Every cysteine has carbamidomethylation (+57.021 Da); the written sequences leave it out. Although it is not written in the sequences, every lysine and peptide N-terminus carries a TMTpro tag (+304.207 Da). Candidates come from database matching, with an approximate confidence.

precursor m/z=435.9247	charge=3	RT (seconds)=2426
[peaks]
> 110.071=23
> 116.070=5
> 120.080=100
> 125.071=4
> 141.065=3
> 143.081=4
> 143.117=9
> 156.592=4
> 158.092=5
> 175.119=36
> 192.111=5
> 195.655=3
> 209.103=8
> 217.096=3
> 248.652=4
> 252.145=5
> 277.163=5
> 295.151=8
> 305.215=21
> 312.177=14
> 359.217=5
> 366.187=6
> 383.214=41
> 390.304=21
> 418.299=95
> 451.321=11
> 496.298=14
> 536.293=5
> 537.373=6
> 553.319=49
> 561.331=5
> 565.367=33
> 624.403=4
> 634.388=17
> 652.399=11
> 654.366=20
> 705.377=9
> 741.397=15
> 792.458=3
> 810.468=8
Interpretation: LFSTGLAHR
Confidence in the match: 99%
Mass error: -0.2 ppm
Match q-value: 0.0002
Protein's organism: Homo sapiens
Interpreted peaks:
y1	175.119
y2	312.177
y2^2+	156.592
y3	383.214
y3^2+	192.111
y4	496.298
y4^2+	248.652
y5	553.319
y5^2+	277.163
y6	654.366
y7	741.397
b1	418.299
b2	565.367
b3	652.399
b5	810.468
y1-NH3	158.092
y2-NH3	295.151
y3-NH3	366.187
y5-NH3	536.293
b3-H2O	634.388
b5-H2O	792.458
a1	390.304
a2	537.373
a3	624.403
int(AH)	209.103
imm. H	110.071
imm. F	120.080
whole tag	305.215

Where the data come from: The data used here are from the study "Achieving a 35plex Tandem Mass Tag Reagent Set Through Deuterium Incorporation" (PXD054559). Organism of origin: Homo sapiens. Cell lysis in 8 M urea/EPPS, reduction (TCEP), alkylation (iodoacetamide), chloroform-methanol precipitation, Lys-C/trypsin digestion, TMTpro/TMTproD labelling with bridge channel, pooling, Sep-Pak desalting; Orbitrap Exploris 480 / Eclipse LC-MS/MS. Proteins were digested with trypsin. Acquired with HCD fragmentation.